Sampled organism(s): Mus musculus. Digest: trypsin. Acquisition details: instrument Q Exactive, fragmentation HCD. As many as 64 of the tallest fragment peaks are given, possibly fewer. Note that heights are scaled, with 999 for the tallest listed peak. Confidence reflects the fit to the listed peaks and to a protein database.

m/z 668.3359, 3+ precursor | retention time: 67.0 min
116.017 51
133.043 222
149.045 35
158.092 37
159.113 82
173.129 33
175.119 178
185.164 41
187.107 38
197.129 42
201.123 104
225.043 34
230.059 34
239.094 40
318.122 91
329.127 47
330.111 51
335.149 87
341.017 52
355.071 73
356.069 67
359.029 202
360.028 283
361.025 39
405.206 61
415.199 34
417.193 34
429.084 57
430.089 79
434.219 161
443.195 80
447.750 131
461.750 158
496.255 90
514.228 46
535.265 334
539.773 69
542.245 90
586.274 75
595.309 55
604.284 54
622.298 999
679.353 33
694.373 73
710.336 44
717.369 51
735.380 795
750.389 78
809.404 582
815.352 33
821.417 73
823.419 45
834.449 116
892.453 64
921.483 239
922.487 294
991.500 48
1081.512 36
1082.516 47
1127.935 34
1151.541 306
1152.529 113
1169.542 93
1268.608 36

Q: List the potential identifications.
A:
1. VPAPSIEDIC(+57.02)SVLSTVC(+57.02)R | high

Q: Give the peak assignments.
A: 175.119 -> y1 | 335.149 -> y2 | 434.219 -> y3 | 535.265 -> y4 | 622.298 -> y5 | 735.380 -> y6 | 834.449 -> y7 | 921.483 -> y8 | 1081.512 -> y9 | 197.129 -> b2 | 694.373 -> b7 | 809.404 -> b8 | 922.487 -> b9 | 1082.516 -> b10 | 1169.542 -> b11 | 1268.608 -> b12 | 158.092 -> y1-17 | 318.122 -> y2-17 | 417.193 -> y3-17 | 604.284 -> y5-18 | 717.369 -> y6-18 | 1151.541 -> b11-18 | 159.113 -> int(SV-28) | 173.129 -> int(SI-28) | 187.107 -> int(SV) | 201.123 -> int(SI) | 542.245 -> int(PSIED) | 595.309 -> int(PAPSIE) | 133.043 -> Imm-C(cam)

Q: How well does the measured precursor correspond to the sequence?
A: Theoretical m/z 668.3361; mass error -0.2 ppm.